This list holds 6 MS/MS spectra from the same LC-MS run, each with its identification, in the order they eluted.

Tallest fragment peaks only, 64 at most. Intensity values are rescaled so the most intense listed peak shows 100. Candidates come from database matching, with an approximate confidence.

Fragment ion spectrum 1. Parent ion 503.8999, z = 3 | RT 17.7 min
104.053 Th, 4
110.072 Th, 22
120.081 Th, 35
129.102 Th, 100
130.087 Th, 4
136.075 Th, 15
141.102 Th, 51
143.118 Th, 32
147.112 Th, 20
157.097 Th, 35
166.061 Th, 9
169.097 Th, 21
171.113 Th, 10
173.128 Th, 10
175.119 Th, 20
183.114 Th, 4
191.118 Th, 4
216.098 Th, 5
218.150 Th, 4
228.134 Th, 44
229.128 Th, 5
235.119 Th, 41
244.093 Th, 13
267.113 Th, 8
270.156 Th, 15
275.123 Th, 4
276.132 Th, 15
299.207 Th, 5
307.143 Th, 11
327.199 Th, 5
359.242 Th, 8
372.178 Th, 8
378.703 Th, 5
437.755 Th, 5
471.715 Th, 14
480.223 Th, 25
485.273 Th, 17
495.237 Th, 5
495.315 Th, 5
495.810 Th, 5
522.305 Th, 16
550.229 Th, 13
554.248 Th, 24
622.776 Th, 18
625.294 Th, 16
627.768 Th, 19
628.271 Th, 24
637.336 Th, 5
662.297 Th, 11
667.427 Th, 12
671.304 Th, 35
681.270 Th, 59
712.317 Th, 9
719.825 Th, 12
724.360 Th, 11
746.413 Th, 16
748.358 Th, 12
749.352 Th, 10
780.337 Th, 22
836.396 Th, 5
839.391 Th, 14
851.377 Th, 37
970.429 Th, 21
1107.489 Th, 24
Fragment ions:
mz,ion
175.119,y1 +R
359.242,y3 +AL
522.305,y4 +Y
637.336,y5 +D
724.360,y6 +S
839.391,y7 +D
970.429,y8 +M
1107.489,y9 +H
554.248,y9^2
622.776,y10^2 +H
719.825,y12^2 +PP
480.223,y12^3
169.097,b2 +AP
671.304,b6
662.297,y11-H2O^2
141.102,a2
372.178,internal PHH
104.053,M immonium
110.072,H immonium
136.075,Y immonium
Best candidate: APPHHMDSDYALR - high, 99%
Molecular formula: C65H96N20O20S
Theoretical neutral mass: 1508.6830 Da
Bonds covered: 11 of 12
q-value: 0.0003

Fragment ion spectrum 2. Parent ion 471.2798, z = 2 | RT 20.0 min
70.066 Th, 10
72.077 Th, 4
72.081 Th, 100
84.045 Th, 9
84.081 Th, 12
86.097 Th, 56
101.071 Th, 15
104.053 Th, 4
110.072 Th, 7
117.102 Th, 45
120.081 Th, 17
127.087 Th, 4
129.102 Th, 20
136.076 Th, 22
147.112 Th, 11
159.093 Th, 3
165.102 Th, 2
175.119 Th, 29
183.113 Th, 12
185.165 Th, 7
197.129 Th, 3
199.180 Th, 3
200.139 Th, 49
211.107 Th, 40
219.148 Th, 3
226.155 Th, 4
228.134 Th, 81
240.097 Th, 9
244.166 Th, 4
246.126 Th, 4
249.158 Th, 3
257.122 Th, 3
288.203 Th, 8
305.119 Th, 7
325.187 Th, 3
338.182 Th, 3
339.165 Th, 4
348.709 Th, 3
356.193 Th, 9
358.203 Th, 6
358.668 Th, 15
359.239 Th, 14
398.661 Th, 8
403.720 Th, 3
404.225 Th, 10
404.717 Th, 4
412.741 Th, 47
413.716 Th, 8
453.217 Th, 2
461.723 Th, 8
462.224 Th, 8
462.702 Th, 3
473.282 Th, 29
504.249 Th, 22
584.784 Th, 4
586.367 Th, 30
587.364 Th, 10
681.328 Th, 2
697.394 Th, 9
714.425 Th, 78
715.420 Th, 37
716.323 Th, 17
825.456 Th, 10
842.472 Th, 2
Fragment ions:
mz,ion
175.119,y1 +R
288.203,y2 +I
359.239,y3 +A
473.282,y4 +N
586.367,y5 +L
714.425,y6 +Q
228.134,b2 +VQ
356.193,b3 +Q
697.394,y6-NH3
825.456,y7-NH3
211.107,b2-NH3
338.182,b3-H2O
339.165,b3-NH3
200.139,a2
257.122,internal QQ
72.081,V immonium
84.045,Q-NH3 immonium
86.097,L/I immonium
101.071,Q immonium
Best candidate: VQQLNAIR - high, 99%
Molecular formula: C40H72N14O12
Theoretical neutral mass: 940.5454 Da
Bonds covered: 6 of 7
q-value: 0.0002

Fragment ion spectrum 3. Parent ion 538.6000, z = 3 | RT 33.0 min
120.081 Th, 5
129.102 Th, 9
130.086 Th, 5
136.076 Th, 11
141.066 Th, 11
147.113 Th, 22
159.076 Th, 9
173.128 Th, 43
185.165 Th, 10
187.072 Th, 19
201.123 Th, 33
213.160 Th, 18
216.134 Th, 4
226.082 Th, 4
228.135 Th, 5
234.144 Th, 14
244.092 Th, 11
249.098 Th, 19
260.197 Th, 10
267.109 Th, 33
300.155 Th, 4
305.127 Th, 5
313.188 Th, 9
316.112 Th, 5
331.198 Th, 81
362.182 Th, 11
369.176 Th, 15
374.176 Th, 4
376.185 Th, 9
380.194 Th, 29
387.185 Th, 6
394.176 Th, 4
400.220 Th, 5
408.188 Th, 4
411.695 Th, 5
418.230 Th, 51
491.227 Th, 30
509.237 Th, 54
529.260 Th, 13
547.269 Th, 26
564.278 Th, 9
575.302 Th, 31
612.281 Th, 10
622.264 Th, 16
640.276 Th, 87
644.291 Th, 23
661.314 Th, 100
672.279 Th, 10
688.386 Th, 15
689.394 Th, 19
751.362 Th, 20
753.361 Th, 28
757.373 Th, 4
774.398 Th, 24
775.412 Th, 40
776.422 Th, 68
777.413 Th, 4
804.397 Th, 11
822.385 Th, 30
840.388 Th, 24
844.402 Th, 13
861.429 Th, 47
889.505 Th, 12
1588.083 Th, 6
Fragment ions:
mz,ion
147.113,y1 +K
234.144,y2 +S
331.198,y3 +P
418.230,y4 +S
547.269,y5 +E
661.314,y6 +N
774.398,y7 +L
861.429,y8 +S
267.109,b2 +EH
380.194,b3 +L
509.237,b4 +E
640.276,b5 +M
753.361,b6 +I
840.388,b7 +S
129.102,y1-H2O
130.086,y1-NH3
216.134,y2-H2O
313.188,y3-H2O
400.220,y4-H2O
529.260,y5-H2O
644.291,y6-NH3
757.373,y7-NH3
844.402,y8-NH3
249.098,b2-H2O
362.182,b3-H2O
491.227,b4-H2O
622.264,b5-H2O
822.385,b7-H2O
411.695,b7-H2O^2
612.281,a5
173.128,internal IS-CO
201.123,internal IS
226.082,internal NE-H2O
228.135,internal LN
244.092,internal NE
374.176,internal LEM
Best candidate: EHLEMISLNESPSK - high, 99%
Molecular formula: C68H112N18O25S
Theoretical neutral mass: 1612.7767 Da
Bonds covered: 12 of 13
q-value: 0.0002
Probable second peptide in the scan: ADISIGEEIK (2+, m/z 537.79): b2 187.072, y2 260.197, b3 300.155, b4 387.185, y5 575.302, y6 688.386

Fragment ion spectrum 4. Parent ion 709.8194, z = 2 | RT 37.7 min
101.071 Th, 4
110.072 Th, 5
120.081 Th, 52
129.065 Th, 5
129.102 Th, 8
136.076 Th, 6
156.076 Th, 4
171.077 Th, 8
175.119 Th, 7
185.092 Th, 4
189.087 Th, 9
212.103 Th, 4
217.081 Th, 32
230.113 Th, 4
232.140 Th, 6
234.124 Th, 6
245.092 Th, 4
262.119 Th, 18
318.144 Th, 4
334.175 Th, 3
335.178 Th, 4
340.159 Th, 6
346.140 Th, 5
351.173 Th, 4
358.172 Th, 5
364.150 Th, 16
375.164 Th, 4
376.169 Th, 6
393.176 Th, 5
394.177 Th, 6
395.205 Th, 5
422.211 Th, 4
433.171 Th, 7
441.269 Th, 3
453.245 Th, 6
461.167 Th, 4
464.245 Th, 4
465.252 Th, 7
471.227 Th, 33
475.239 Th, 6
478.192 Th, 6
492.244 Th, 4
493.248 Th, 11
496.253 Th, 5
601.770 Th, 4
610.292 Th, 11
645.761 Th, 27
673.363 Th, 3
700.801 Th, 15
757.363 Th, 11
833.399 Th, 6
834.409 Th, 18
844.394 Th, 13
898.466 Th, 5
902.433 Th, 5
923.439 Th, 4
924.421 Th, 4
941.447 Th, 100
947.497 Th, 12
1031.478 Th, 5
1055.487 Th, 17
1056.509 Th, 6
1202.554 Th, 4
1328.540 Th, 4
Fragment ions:
mz,ion
175.119,y1 +R
232.140,y2 +G
395.205,y3 +Y
496.253,y4 +T
610.292,y5 +N
757.363,y6 +F
844.394,y7 +S
941.447,y8 +P
471.227,y8^2
1055.487,y9 +N
1202.554,y10 +F
217.081,b2 +TD
364.150,b3 +F
478.192,b4 +N
923.439,y8-H2O
924.421,y8-NH3
346.140,b3-H2O
461.167,b4-NH3
189.087,a2
185.092,internal PS
212.103,internal NP
234.124,internal FN-CO
262.119,internal FN
120.081,F immonium
136.076,Y immonium
Best candidate: TDFNPSFNTYGR - high, 99%
Molecular formula: C63H87N17O21
Theoretical neutral mass: 1417.6262 Da
Bonds covered: 10 of 11
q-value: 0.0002

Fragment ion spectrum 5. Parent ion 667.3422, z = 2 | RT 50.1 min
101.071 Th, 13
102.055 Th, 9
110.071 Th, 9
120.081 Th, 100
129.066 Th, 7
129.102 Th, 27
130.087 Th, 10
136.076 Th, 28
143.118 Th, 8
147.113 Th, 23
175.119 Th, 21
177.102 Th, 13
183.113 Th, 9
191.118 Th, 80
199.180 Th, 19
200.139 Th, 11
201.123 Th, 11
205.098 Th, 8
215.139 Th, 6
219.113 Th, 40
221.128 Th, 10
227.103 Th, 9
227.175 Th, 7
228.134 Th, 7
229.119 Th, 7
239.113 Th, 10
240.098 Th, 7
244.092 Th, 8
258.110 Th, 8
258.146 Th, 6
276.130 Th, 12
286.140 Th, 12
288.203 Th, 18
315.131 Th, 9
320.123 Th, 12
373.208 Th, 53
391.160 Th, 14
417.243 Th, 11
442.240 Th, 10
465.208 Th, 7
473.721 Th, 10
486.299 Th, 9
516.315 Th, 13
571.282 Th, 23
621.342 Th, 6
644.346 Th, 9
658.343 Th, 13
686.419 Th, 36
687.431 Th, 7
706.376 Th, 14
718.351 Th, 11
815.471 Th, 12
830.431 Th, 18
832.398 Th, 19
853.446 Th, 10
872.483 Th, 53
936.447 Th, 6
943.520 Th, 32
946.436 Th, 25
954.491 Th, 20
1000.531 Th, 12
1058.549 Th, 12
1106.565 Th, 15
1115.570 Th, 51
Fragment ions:
mz,ion
175.119,y1 +R
288.203,y2 +L
417.243,y3 +E
516.315,y4 +V
686.419,y6 +GL
815.471,y7 +E
872.483,y8 +G
943.520,y9 +A
1058.549,y10 +D
1115.570,y11 +G
219.113,b2 +AF
276.130,b3 +G
391.160,b4 +D
191.118,a2
101.071,internal AG-CO
129.066,internal AG
177.102,internal FG-CO
201.123,internal VE-CO
205.098,internal FG
229.119,internal VE
240.098,internal AGE-H2O
244.092,internal GDA
258.110,internal AGE
315.131,internal AGEG
320.123,internal FGD
102.055,E immonium
120.081,F immonium
Best candidate: AFGDAGEGLVELR - high, 99%
Molecular formula: C58H92N16O20
Theoretical neutral mass: 1332.6674 Da
Bonds covered: 10 of 12
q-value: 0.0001

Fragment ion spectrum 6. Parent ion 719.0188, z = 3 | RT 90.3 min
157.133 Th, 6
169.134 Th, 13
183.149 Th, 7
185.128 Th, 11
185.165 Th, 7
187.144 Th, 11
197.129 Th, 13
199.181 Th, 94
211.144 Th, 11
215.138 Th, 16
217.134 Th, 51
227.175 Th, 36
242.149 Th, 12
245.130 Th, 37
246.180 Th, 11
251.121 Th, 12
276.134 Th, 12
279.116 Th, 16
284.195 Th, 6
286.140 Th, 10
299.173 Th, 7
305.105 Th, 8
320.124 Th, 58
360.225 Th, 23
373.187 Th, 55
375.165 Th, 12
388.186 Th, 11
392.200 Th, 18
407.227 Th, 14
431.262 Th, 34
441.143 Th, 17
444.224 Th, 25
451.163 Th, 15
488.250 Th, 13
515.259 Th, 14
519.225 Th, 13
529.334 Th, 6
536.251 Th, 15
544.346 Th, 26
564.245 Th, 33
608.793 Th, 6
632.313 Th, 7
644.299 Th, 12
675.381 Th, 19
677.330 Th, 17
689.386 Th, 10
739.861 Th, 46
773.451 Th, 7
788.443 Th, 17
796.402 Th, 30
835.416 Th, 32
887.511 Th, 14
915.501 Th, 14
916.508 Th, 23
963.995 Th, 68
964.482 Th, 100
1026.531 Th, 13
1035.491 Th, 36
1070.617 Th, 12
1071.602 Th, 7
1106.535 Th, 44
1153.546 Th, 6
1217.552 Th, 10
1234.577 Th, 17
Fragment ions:
mz,ion
246.180,y2 +VK
360.225,y3 +N
431.262,y4 +A
544.346,y5 +L
675.381,y6 +M
835.416,y7 +C[+57.0215]
1035.491,y9 +AE
1106.535,y10 +A
1234.577,y11 +Q
739.861,y13^2 +PF
796.402,y14^2 +L
320.124,b3 +GDF
451.163,b4 +M
564.245,b5 +L
677.330,b6 +L
1217.552,y11-NH3
608.793,y11-H2O^2
536.251,a5
299.173,internal LAN
373.187,internal PFQ
392.200,internal FML
444.224,internal PFQA
515.259,internal PFQAA
644.299,internal PFQAAE
Best candidate: GDFMLLPFQAAEC[+57.0215]MLANVK - high, 99%
Molecular formula: C96H151N23O27S3
Theoretical neutral mass: 2154.0312 Da
Bonds covered: 13 of 18
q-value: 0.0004

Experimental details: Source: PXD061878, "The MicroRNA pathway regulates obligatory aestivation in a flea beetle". The sample was taken from Psylliodes chrysocephalus. Recorded for this sample: material: whole body, adult females (pool of 4). Digestion was done with trypsin. Instrument used: Q Exactive. Fragmentation used: HCD.